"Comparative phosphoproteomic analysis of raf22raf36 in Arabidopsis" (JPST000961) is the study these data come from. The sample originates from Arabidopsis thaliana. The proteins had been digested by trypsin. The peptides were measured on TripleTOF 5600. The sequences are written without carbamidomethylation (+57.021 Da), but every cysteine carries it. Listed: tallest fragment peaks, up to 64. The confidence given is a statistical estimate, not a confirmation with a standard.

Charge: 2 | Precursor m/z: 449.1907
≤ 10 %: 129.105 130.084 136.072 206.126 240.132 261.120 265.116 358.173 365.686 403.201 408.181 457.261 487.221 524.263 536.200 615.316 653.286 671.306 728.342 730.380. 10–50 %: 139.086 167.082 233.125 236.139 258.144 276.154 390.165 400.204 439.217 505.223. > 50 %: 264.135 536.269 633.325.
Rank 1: S[Phospho]PPPYEK
P(correct): 99%
Close rivals: none in contention
Elemental formula: C38H57N8O15P
Monoisotopic mass: 896.3681 Da
Matched intensity: 71%
Cleavages seen: 5 of 6
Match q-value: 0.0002
Precursor neutral mass: 896.367 Da
Order not shown by the fragments: E6-K7
Explained peaks: 276.154 = y2 | 439.217 = y3 | 536.269 = y4 | 633.325 = y5 | 730.380 = y6 | 365.686 = y6++ | 130.084 = y1-NH3 | 258.144 = y2-H2O | 615.316 = y5-H2O | 167.082 = b2-H3PO4 | 264.135 = b3-H3PO4 | 653.286 = b6-H3PO4 | 400.204 = parent-H3PO4++ | 358.173 = int PPY | 390.165 = int PYE